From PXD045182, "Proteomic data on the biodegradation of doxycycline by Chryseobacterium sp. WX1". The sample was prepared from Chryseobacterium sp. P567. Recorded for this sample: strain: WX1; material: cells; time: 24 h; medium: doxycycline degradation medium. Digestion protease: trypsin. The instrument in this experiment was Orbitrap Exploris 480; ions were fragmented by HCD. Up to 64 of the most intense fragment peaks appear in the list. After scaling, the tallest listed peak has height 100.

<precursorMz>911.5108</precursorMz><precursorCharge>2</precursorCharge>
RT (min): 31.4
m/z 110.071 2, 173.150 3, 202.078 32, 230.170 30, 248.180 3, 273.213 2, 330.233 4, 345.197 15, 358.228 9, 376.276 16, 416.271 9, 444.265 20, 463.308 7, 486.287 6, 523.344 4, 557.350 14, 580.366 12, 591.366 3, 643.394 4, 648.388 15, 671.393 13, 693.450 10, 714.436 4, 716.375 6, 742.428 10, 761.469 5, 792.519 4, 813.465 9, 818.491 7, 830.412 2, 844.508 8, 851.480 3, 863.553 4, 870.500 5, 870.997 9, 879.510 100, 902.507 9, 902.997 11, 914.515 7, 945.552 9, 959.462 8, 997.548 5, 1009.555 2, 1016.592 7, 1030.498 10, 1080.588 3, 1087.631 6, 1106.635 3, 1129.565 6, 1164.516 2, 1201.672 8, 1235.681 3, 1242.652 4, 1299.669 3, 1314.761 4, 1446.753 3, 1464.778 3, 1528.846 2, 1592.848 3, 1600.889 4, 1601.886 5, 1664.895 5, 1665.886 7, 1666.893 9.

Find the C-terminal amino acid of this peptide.
It is lysine (K).

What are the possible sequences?
[TMT6plex]-DVINAATM[Oxidation]IGQSK[TMT6plex]
Probability: 0.99

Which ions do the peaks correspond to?
  879.510 precursor-CH4SO(2+)
  230.170 intact tag
  444.265 b2
  376.276 y1
  345.197 b1
  648.388 y4
  557.350 b3
  671.393 b4
  902.997 precursor-NH3(2+)
  742.428 b5
  945.552 y7-CH4SO
  416.271 a2
  813.465 b6
  902.507 precursor-H2O(2+)
  1201.672 y10-CH4SO
  844.508 y6-CH4SO
  463.308 y2
  914.515 b7
  1016.592 y8-CH4SO
  1087.631 y9-CH4SO
  997.548 b8-CH4SO
  761.469 y5
  1314.761 y11-CH4SO
  643.394 a4
  714.436 a5
  1080.588 y8
  1446.753 b12
  591.366 y3
  1009.555 y7

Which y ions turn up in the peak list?
y1, y2, y3, y4, y5, y7 and y8.

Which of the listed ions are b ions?
b1, b2, b3, b4, b5, b6, b7 and b12.